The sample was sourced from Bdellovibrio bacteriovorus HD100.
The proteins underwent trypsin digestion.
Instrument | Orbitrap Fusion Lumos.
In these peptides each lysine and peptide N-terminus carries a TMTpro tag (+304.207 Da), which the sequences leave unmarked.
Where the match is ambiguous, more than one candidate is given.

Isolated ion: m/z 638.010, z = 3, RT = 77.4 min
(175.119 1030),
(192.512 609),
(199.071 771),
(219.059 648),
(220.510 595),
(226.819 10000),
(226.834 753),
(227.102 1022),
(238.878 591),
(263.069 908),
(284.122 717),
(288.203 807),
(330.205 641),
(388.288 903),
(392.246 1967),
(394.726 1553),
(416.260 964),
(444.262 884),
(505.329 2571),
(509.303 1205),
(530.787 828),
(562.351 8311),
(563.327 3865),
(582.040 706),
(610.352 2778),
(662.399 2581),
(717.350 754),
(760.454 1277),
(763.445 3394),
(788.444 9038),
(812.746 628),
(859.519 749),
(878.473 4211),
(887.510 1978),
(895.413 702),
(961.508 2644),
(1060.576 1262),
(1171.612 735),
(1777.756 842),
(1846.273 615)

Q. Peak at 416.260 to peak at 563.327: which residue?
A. Peak-to-peak difference 147.067; matches phenylalanine (F), residue mass 147.068.

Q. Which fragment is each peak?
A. y1 175.12; y2 288.20; y3 416.26; y4 563.33; y5 662.40; y6 763.45; y7 878.47; b1 392.25; b2 505.33; b3 562.35; b5 788.44; b6 887.51; y8-CH4SO 961.51; y9-CH4SO 1060.58; a5 760.45; a6 859.52; internal PE 227.10; internal M[Oxidation]D 263.07; internal GPE 284.12

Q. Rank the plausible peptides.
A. SIGPEVM[Oxidation]DTVFQIR
Assignment confidence: 0.99